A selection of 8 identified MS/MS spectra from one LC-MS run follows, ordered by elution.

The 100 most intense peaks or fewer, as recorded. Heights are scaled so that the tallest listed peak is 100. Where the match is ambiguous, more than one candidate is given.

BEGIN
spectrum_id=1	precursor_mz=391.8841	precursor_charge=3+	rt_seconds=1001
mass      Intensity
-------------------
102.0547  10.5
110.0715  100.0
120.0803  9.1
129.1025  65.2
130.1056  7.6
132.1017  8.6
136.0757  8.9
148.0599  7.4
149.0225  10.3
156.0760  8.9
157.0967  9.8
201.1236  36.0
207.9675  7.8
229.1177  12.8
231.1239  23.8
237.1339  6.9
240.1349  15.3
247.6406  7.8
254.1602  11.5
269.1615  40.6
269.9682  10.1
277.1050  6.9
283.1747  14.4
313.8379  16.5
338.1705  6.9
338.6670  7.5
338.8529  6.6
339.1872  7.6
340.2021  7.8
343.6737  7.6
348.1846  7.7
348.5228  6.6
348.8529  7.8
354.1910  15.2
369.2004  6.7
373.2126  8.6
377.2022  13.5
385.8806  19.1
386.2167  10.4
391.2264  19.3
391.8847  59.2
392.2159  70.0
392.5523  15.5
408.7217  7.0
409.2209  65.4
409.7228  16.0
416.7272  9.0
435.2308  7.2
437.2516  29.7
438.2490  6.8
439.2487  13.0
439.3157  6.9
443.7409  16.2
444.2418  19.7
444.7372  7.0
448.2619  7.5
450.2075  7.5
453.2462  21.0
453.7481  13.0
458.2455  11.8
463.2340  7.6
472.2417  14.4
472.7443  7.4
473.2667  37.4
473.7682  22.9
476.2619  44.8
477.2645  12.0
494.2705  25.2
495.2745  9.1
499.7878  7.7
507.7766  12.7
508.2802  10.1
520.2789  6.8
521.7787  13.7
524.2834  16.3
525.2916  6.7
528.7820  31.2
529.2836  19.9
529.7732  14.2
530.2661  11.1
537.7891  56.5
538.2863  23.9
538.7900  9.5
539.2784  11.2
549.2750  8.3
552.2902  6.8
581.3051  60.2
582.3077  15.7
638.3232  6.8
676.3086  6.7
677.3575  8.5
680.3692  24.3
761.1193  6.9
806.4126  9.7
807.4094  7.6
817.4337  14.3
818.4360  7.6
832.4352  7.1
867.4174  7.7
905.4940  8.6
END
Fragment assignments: 132.1017 y1 +L, 269.1615 y2 +H, 340.2021 y3 +A, 437.2516 y4 +P, 524.2834 y5 +S, 581.3051 y6 +G, 680.3692 y7 +V, 817.4337 y8 +H, 409.2209 y8++, 473.2667 y9++ +K, 537.7891 y10++ +E, 229.1177 b2 +VE, 494.2705 b4 +KH, 247.6406 b4++, 369.2004 b7++ +VGS, 905.4940 b9 +PA, 453.2462 b9++, 521.7787 b10++ +H, 528.7820 y10-H2O++, 476.2619 b4-H2O, 408.7217 b8-H2O++, 444.2418 b9-H2O++, 444.7372 b9-NH3++, 201.1236 a2, 385.8806 precursor-H2O+++, 391.8847 precursor+++, 129.1025 VG-CO internal, 157.0967 VG internal, 237.1339 HV internal, 102.0547 E immonium, 110.0715 H immonium, 130.1056 VG-CO internal isotope, 386.2167 precursor-H2O+++ isotope, 392.2159 precursor+++ isotope, 392.5523 precursor+++ 2nd isotope, 409.7228 y8++ isotope, 453.7481 b9++ isotope, 473.7682 y9++ isotope, 477.2645 b4-H2O isotope, 495.2745 b4 isotope, 525.2916 y5 isotope, 529.2836 y10-H2O++ isotope, 538.2863 y10++ isotope, 538.7900 y10++ 2nd isotope, 582.3077 y6 isotope, 818.4360 y8 isotope
Top hit: VEKHVGSPAHL [confident]

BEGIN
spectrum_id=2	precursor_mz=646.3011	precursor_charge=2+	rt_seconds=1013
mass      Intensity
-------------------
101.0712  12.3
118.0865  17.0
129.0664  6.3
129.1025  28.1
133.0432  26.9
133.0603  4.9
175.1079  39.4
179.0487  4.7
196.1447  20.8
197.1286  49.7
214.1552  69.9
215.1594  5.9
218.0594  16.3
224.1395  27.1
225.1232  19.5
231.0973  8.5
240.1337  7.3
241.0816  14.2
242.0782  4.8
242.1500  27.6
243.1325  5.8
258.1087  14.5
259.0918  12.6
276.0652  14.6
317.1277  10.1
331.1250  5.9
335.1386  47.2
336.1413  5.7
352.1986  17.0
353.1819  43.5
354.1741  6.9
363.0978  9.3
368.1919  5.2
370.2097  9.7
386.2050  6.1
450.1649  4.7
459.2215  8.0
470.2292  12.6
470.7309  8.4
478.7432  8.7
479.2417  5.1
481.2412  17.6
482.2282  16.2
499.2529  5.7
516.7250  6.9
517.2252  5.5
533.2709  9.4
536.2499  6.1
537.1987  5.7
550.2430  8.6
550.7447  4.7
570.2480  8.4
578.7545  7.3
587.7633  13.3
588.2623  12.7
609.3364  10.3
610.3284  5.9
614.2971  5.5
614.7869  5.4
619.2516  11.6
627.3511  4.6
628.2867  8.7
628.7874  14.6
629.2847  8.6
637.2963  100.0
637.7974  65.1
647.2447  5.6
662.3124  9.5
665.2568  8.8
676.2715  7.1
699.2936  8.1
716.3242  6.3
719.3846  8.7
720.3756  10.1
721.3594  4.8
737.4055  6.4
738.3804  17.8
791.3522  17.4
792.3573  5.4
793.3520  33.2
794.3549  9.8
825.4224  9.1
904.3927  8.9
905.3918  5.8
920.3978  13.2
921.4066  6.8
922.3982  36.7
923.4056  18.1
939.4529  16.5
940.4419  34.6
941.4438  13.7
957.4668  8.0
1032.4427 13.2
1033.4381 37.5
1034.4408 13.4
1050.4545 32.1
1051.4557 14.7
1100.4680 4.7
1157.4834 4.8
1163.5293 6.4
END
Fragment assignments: 118.0865 y1 +V, 175.1079 y2 +G, 335.1386 y3 +C[+57.0215], 450.1649 y4 +D, 537.1987 y5 +S, 665.2568 y6 +Q, 793.3520 y7 +K, 922.3982 y8 +E, 1050.4545 y9 +Q, 1163.5293 y10 +L, 242.1500 b2 +QL, 370.2097 b3 +Q, 499.2529 b4 +E, 627.3511 b5 +K, 957.4668 b8 +QSD, 587.7633 b10++ +C[+57.0215]G, 317.1277 y3-H2O, 904.3927 y8-H2O, 1032.4427 y9-H2O, 516.7250 y9-H2O++, 224.1395 b2-H2O, 225.1232 b2-NH3, 352.1986 b3-H2O, 353.1819 b3-NH3, 481.2412 b4-H2O, 482.2282 b4-NH3, 609.3364 b5-H2O, 738.3804 b6-NH3, 939.4529 b8-H2O, 940.4419 b8-NH3, 470.2292 b8-H2O++, 1100.4680 b9-NH3, 550.2430 b9-H2O++, 1157.4834 b10-NH3, 578.7545 b10-H2O++, 101.0712 a1, 214.1552 a2, 637.2963 precursor-H2O++, 218.0594 C[+57.0215]G internal, 258.1087 QE internal, 276.0652 DC[+57.0215] internal, 331.1250 QSD internal, 363.0978 SDC[+57.0215] internal, 368.1919 QEK-H2O internal, 386.2050 QEK internal, 459.2215 KQSD internal, 133.0432 C(cam) immonium, 215.1594 a2 isotope, 336.1413 y3 isotope, 470.7309 b8-H2O++ isotope, 517.2252 y9-H2O++ isotope, 550.7447 b9-H2O++ isotope, 588.2623 b10++ isotope, 637.7974 precursor-H2O++ isotope, 794.3549 y7 isotope, 905.3918 y8-H2O isotope, 923.4056 y8 isotope, 941.4438 b8-NH3 isotope, 1051.4557 y9 isotope
Top hit: QLQEKQSDC[+57.0215]GV [confident]

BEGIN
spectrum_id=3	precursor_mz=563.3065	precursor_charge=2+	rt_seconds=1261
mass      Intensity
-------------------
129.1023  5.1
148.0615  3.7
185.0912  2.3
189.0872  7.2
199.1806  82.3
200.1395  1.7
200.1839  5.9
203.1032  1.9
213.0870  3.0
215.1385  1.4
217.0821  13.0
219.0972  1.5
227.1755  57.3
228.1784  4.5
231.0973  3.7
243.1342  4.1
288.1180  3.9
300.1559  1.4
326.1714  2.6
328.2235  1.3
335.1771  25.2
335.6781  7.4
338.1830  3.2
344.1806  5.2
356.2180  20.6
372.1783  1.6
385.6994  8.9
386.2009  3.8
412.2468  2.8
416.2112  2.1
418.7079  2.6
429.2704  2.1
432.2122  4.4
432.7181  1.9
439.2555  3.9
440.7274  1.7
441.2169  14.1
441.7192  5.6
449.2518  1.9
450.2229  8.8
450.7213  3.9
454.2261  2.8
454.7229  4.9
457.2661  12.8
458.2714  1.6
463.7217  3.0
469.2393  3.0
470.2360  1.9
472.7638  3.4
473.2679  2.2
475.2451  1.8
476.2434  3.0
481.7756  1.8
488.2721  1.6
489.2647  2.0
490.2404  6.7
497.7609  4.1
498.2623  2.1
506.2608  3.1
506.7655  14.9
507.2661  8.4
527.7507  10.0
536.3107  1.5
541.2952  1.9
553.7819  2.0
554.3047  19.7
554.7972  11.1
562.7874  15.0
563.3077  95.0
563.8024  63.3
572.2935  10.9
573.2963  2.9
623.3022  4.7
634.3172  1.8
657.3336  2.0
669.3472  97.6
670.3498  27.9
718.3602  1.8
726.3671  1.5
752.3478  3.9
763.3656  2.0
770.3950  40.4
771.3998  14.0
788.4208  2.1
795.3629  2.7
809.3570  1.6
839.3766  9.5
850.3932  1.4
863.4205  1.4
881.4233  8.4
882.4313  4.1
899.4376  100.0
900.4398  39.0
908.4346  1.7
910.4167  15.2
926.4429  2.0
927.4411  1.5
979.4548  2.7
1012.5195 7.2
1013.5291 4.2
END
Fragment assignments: 338.1830 y2 +RY, 475.2451 y3 +H, 572.2935 y4 +P, 669.3472 y5 +P, 335.1771 y5++, 770.3950 y6 +T, 385.6994 y6++, 899.4376 y7 +E, 450.2229 y7++, 1012.5195 y8 +I, 506.7655 y8++, 227.1755 b2 +II, 356.2180 b3 +E, 457.2661 b4 +T, 881.4233 y7-H2O, 441.2169 y7-H2O++, 497.7609 y8-H2O++, 439.2555 b4-H2O, 536.3107 b5-H2O, 199.1806 a2, 328.2235 a3, 429.2704 a4, 554.3047 precursor-H2O++, 554.7972 precursor-NH3++, 563.3077 precursor++, 203.1032 ET-CO internal, 213.0870 ET-H2O internal, 215.1385 IE-CO internal, 231.0973 ET internal, 243.1342 IE internal, 326.1714 IET-H2O internal, 344.1806 IET internal, 488.2721 PPHR internal, 200.1839 a2 isotope, 228.1784 b2 isotope, 335.6781 y5++ isotope, 386.2009 y6++ isotope, 441.7192 y7-H2O++ isotope, 450.7213 y7++ isotope, 458.2714 b4 isotope, 498.2623 y8-H2O++ isotope, 507.2661 y8++ isotope, 573.2963 y4 isotope, 670.3498 y5 isotope, 771.3998 y6 isotope, 882.4313 y7-H2O isotope, 900.4398 y7 isotope, 1013.5291 y8 isotope
Top hit: IIETPPHRY [confident]

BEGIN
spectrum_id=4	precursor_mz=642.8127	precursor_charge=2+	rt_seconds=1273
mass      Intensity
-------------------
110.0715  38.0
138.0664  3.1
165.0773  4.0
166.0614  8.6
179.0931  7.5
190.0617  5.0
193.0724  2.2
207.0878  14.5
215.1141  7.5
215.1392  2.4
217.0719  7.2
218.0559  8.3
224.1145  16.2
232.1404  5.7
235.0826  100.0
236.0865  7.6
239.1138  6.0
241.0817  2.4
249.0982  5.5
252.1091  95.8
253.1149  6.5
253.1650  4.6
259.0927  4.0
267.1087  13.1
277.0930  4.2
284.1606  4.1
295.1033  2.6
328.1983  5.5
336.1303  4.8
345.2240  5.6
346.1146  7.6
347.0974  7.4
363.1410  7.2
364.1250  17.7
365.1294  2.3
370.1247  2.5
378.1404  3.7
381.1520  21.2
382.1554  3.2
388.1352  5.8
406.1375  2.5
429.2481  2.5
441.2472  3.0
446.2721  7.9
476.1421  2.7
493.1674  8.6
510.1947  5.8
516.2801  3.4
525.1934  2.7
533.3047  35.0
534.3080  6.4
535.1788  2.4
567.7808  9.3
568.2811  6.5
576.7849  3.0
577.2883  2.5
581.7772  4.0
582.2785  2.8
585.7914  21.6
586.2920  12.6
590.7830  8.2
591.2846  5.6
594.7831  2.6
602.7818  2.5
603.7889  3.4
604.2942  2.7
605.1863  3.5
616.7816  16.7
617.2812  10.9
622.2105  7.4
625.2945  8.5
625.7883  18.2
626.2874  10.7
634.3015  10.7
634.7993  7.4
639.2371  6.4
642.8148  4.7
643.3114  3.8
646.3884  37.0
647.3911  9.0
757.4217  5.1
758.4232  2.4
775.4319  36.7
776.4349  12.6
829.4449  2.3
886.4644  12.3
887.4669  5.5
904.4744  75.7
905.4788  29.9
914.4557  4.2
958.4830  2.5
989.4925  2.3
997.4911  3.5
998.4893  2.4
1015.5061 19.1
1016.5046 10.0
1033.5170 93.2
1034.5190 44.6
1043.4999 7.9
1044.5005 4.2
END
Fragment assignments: 232.1404 y2 +RG, 345.2240 y3 +L, 446.2721 y4 +T, 533.3047 y5 +S, 646.3884 y6 +I, 775.4319 y7 +E, 904.4744 y8 +E, 1033.5170 y9 +E, 585.7914 y10++ +H, 252.1091 b2 +NH, 381.1520 b3 +E, 510.1947 b4 +E, 639.2371 b5 +E, 215.1141 y2-NH3, 328.1983 y3-NH3, 429.2481 y4-NH3, 516.2801 y5-NH3, 757.4217 y7-H2O, 886.4644 y8-H2O, 1015.5061 y9-H2O, 576.7849 y10-H2O++, 235.0826 b2-NH3, 363.1410 b3-H2O, 364.1250 b3-NH3, 493.1674 b4-NH3, 622.2105 b5-NH3, 224.1145 a2, 634.3015 precursor-NH3++, 642.8148 precursor++, 215.1392 TL internal, 239.1138 HE-CO internal, 241.0817 EE-H2O internal, 249.0982 HE-H2O internal, 259.0927 EE internal, 267.1087 HE internal, 370.1247 EEE-H2O internal, 388.1352 EEE internal, 525.1934 HEEE internal, 110.0715 H immonium, 236.0865 b2-NH3 isotope, 253.1149 b2 isotope, 365.1294 b3-NH3 isotope, 382.1554 b3 isotope, 534.3080 y5 isotope, 577.2883 y10-H2O++ isotope, 586.2920 y10++ isotope, 634.7993 precursor-NH3++ isotope, 643.3114 precursor++ isotope, 647.3911 y6 isotope, 758.4232 y7-H2O isotope, 776.4349 y7 isotope, 887.4669 y8-H2O isotope, 905.4788 y8 isotope, 1016.5046 y9-H2O isotope, 1034.5190 y9 isotope
Top hit: NHEEEISTLRG [confident]

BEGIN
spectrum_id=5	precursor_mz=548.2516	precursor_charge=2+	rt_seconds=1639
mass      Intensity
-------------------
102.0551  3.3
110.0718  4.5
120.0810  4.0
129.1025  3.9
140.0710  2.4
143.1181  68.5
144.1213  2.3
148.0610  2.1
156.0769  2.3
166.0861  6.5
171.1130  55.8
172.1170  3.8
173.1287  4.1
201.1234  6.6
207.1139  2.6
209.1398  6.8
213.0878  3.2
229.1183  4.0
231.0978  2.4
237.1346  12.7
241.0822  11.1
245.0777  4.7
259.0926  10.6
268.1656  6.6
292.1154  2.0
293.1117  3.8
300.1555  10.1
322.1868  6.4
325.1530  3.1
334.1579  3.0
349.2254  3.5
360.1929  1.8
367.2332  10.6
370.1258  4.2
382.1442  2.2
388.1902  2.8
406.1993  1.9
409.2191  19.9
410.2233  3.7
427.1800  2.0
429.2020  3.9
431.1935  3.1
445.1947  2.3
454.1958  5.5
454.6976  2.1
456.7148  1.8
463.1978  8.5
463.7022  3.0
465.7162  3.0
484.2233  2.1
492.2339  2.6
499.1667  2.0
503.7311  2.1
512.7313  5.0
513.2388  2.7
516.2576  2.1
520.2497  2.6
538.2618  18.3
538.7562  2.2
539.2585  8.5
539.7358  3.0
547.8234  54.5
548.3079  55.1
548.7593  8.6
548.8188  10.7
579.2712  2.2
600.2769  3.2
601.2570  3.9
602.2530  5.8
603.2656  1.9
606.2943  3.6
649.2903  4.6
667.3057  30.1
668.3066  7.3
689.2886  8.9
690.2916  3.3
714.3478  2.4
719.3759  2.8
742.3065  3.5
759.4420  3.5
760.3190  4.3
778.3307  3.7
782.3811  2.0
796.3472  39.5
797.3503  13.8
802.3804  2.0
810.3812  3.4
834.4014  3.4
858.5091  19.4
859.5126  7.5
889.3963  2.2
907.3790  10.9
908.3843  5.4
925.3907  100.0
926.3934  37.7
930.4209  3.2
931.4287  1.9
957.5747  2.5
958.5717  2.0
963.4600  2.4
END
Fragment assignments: 166.0861 y1 +F, 322.1868 y2 +R, 409.2191 y3 +S, 538.2618 y4 +E, 667.3057 y5 +E, 334.1579 y5++, 796.3472 y6 +E, 925.3907 y7 +E, 463.1978 y7++, 512.7313 y8++ +V, 171.1130 b2 +AV, 300.1555 b3 +E, 429.2020 b4 +E, 930.4209 b8, 465.7162 b8++, 520.2497 y4-H2O, 649.2903 y5-H2O, 325.1530 y5-H2O++, 778.3307 y6-H2O, 907.3790 y7-H2O, 454.1958 y7-H2O++, 503.7311 y8-H2O++, 143.1181 a2, 539.7358 precursor-NH3++, 201.1234 VE-CO internal, 229.1183 VE internal, 231.0978 EE-CO internal, 241.0822 EE-H2O internal, 259.0926 EE internal, 102.0551 E immonium, 120.0810 F immonium, 144.1213 a2 isotope, 172.1170 b2 isotope, 410.2233 y3 isotope, 454.6976 y7-H2O++ isotope, 463.7022 y7++ isotope, 668.3066 y5 isotope, 797.3503 y6 isotope, 908.3843 y7-H2O isotope, 926.3934 y7 isotope, 931.4287 b8 isotope
Top hit: AVEEEESRF [confident]

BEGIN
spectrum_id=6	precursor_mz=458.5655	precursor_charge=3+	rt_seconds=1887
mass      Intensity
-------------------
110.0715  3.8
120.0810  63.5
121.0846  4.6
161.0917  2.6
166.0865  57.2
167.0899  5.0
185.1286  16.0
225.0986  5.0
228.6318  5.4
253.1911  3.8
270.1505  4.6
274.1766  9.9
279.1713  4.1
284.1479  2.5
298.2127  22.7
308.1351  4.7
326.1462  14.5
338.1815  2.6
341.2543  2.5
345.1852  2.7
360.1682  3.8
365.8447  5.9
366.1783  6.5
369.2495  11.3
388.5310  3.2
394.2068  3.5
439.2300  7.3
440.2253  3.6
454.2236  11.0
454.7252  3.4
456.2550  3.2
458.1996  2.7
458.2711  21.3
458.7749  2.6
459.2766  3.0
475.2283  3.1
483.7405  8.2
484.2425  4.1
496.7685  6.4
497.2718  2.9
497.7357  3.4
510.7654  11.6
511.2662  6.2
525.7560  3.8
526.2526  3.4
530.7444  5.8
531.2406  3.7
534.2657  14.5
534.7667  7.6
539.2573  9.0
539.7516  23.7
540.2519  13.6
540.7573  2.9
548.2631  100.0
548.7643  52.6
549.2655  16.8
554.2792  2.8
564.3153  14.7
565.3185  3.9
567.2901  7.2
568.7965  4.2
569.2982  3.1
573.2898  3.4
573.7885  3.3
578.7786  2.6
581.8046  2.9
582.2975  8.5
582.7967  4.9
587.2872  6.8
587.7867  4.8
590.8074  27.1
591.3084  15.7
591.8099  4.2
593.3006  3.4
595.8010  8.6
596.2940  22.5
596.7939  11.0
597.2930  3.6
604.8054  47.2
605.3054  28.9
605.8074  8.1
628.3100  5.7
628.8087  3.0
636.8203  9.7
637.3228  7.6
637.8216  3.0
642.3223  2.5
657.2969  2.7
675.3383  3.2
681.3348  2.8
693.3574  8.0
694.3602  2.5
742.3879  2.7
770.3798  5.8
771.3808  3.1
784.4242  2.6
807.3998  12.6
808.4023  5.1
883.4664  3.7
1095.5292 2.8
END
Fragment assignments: 166.0865 y1 +F, 279.1713 y2 +L, 564.3153 y4 +RE, 693.3574 y5 +E, 807.3998 y6 +N, 593.3006 y9++ +HLQ, 636.8203 y10++ +S, 326.1462 b3 +TSH, 439.2300 b4 +L, 567.2901 b5 +Q, 284.1479 b5++, 681.3348 b6 +N, 483.7405 b8++ +ER, 1095.5292 b9 +E, 548.2631 b9++, 604.8054 b10++ +L, 628.3100 y10-NH3++, 308.1351 b3-H2O, 475.2283 b8-NH3++, 539.2573 b9-H2O++, 539.7516 b9-NH3++, 595.8010 b10-H2O++, 596.2940 b10-NH3++, 161.0917 a2, 225.0986 SH internal, 338.1815 SHL internal, 110.0715 H immonium, 120.0810 F immonium, 121.0846 F immonium isotope, 167.0899 y1 isotope, 484.2425 b8++ isotope, 540.2519 b9-NH3++ isotope, 540.7573 b9-NH3++ 2nd isotope, 548.7643 b9++ isotope, 549.2655 b9++ 2nd isotope, 565.3185 y4 isotope, 596.7939 b10-NH3++ isotope, 597.2930 b10-NH3++ 2nd isotope, 605.3054 b10++ isotope, 605.8074 b10++ 2nd isotope, 628.8087 y10-NH3++ isotope, 637.3228 y10++ isotope, 637.8216 y10++ 2nd isotope, 694.3602 y5 isotope, 808.4023 y6 isotope
Top hit: TSHLQNERELF [confident]

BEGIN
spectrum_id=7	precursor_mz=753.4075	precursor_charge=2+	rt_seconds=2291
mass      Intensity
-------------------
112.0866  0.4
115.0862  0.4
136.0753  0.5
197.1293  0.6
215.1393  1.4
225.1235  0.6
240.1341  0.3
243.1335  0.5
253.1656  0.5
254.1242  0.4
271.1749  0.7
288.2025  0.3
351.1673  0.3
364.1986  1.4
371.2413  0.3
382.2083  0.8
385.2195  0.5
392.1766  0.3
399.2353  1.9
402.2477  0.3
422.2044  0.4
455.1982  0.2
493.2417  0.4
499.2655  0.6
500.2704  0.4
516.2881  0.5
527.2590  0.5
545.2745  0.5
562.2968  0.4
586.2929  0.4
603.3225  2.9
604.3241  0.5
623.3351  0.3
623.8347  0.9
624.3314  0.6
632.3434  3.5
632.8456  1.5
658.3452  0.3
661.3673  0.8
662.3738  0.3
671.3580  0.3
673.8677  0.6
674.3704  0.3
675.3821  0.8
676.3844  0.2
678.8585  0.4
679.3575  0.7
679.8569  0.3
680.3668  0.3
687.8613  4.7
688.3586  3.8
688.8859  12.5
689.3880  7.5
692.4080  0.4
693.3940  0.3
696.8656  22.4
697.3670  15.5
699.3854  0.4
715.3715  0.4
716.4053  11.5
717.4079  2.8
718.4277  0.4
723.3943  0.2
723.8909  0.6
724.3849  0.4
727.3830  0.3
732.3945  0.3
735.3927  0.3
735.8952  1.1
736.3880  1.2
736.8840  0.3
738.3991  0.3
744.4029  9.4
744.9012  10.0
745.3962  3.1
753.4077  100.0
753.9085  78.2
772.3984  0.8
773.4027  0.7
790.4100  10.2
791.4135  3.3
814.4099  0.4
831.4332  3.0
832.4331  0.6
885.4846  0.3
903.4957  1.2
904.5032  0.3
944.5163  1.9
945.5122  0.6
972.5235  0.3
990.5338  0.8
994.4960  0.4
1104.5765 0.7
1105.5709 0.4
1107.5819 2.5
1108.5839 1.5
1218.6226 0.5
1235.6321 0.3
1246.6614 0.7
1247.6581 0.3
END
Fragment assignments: 288.2025 y2 +RL, 402.2477 y3 +N, 516.2881 y4 +N, 603.3225 y5 +S, 716.4053 y6 +L, 831.4332 y7 +D, 944.5163 y8 +L, 1107.5819 y9 +Y, 632.3434 y10++ +R, 688.8859 y11++ +L, 243.1335 b2 +EL, 399.2353 b3 +R, 562.2968 b4 +Y, 675.3821 b5 +L, 790.4100 b6 +D, 903.4957 b7 +L, 990.5338 b8 +S, 1104.5765 b9 +N, 1218.6226 b10 +N, 687.8613 b11++ +R, 271.1749 y2-NH3, 385.2195 y3-NH3, 499.2655 y4-NH3, 586.2929 y5-NH3, 699.3854 y6-NH3, 814.4099 y7-NH3, 1246.6614 y10-NH3, 623.3351 y10-H2O++, 623.8347 y10-NH3++, 225.1235 b2-H2O, 382.2083 b3-NH3, 545.2745 b4-NH3, 772.3984 b6-H2O, 885.4846 b7-H2O, 972.5235 b8-H2O, 678.8585 b11-H2O++, 215.1393 a2, 371.2413 a3, 744.4029 precursor-H2O++, 744.9012 precursor-NH3++, 753.4077 precursor++, 112.0866 R-NH3 immonium, 136.0753 Y immonium, 500.2704 y4-NH3 isotope, 604.3241 y5 isotope, 624.3314 y10-NH3++ isotope, 632.8456 y10++ isotope, 676.3844 b5 isotope, 688.3586 b11++ isotope, 689.3880 y11++ isotope, 717.4079 y6 isotope, 745.3962 precursor-NH3++ isotope, 753.9085 precursor++ isotope, 773.4027 b6-H2O isotope, 791.4135 b6 isotope, 832.4331 y7 isotope, 904.5032 b7 isotope, 945.5122 y8 isotope, 1105.5709 b9 isotope, 1108.5839 y9 isotope, 1247.6581 y10-NH3 isotope
Top hit: ELRYLDLSNNRL [confident]

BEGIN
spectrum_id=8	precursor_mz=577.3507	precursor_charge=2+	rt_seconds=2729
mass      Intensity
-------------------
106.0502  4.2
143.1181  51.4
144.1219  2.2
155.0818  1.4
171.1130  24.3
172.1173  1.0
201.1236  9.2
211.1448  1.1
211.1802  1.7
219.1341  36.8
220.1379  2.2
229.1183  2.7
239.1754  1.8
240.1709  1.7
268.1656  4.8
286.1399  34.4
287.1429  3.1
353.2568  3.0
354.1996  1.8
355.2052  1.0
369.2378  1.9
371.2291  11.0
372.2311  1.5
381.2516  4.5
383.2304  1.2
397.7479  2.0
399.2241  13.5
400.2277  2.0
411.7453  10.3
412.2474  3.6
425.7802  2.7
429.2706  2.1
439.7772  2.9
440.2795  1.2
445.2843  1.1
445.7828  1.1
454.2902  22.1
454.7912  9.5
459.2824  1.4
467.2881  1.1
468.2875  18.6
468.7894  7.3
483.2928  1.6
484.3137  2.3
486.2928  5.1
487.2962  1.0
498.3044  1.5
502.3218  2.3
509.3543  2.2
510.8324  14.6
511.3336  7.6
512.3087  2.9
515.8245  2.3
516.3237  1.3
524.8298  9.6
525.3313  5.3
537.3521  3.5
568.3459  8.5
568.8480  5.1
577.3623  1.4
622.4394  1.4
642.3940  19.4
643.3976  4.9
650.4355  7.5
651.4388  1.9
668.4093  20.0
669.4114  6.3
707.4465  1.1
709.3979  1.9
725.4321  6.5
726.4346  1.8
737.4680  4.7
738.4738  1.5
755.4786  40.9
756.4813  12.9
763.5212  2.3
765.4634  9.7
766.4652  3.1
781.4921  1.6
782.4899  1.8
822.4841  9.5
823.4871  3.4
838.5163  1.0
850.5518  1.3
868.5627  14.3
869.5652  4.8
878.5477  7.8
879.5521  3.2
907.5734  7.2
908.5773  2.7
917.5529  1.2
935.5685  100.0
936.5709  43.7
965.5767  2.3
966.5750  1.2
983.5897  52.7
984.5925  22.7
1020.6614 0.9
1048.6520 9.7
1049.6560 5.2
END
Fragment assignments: 106.0502 y1 +S, 219.1341 y2 +L, 429.2706 y4 +PI, 486.2928 y5 +G, 642.3940 y6 +R, 755.4786 y7 +I, 868.5627 y8 +I, 983.5897 y9 +D, 171.1130 b2 +GI, 286.1399 b3 +D, 399.2241 b4 +I, 512.3087 b5 +I, 668.4093 b6 +R, 725.4321 b7 +G, 822.4841 b8 +P, 411.7453 b8++, 935.5685 b9 +I, 468.2875 b9++, 1048.6520 b10 +L, 524.8298 b10++, 201.1236 y2-H2O, 737.4680 y7-H2O, 369.2378 y7-H2O++, 850.5518 y8-H2O, 425.7802 y8-H2O++, 965.5767 y9-H2O, 483.2928 y9-H2O++, 917.5529 b9-H2O, 459.2824 b9-H2O++, 515.8245 b10-H2O++, 143.1181 a2, 371.2291 a4, 484.3137 a5, 907.5734 a9, 1020.6614 a10, 568.3459 precursor-H2O++, 155.0818 GP internal, 211.1448 PI internal, 229.1183 ID internal, 268.1656 GPI internal, 381.2516 GPIL internal, 498.3044 DIIR internal, 144.1219 a2 isotope, 172.1173 b2 isotope, 220.1379 y2 isotope, 287.1429 b3 isotope, 372.2311 a4 isotope, 400.2277 b4 isotope, 412.2474 b8++ isotope, 468.7894 b9++ isotope, 487.2962 y5 isotope, 516.3237 b10-H2O++ isotope, 525.3313 b10++ isotope, 568.8480 precursor-H2O++ isotope, 643.3976 y6 isotope, 669.4114 b6 isotope, 726.4346 b7 isotope, 738.4738 y7-H2O isotope, 756.4813 y7 isotope, 823.4871 b8 isotope, 869.5652 y8 isotope, 908.5773 a9 isotope, 936.5709 b9 isotope, 966.5750 y9-H2O isotope, 984.5925 y9 isotope, 1049.6560 b10 isotope
Top hit: GIDIIRGPILS [confident]

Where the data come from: Conditions of this sample: run type: standard. Precursor fragmentation: HCD. The sample consists of synthetic peptides.